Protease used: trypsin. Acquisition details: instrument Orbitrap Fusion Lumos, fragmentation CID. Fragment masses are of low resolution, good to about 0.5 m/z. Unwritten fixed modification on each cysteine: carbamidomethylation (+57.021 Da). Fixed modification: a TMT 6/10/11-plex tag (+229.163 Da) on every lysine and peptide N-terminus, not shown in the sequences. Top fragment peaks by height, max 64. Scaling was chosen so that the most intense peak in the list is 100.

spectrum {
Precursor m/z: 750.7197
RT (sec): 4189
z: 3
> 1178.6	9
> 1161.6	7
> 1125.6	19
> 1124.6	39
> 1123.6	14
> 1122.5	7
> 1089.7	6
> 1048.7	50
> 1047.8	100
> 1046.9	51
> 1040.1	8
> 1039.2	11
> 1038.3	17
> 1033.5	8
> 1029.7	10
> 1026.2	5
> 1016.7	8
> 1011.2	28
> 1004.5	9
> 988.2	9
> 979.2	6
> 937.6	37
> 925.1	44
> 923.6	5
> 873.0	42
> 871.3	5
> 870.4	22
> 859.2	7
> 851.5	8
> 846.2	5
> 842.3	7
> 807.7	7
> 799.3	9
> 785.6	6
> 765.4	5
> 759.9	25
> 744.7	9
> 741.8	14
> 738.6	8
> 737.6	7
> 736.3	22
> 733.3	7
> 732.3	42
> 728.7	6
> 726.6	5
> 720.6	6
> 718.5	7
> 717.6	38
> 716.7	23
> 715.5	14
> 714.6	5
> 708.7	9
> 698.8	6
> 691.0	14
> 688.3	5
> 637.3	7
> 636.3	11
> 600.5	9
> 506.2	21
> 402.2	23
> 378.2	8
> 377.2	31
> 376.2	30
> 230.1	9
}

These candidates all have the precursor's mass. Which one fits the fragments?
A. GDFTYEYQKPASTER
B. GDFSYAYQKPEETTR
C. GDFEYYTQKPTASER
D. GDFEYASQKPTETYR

Chosen: B (GDFSYAYQKPEETTR). Matched b and y ions stand at 5 for A, 20 for B, 5 for C and 6 for D.

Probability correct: 99%
Annotation:
  925.1 y13^2+
  732.3 y6
  873.0 b11^2+
  937.6 b12^2+
  377.2 y3
  759.9 b9^2+
  402.2 b2
  870.4 b6
  506.2 y4
  691.0 y9^2+
  636.3 b4
  1029.7 b14-18^2+
  600.5 y8-18^2+
  744.7 precursor-18^3+
  988.2 b13^2+
  799.3 b5
  851.5 y12^2+
  378.2 y3 isotope
  1033.5 b7
  733.3 y6 isotope
  1161.6 b8
  1089.7 y7
  871.3 b6 isotope
  726.6 y10^2+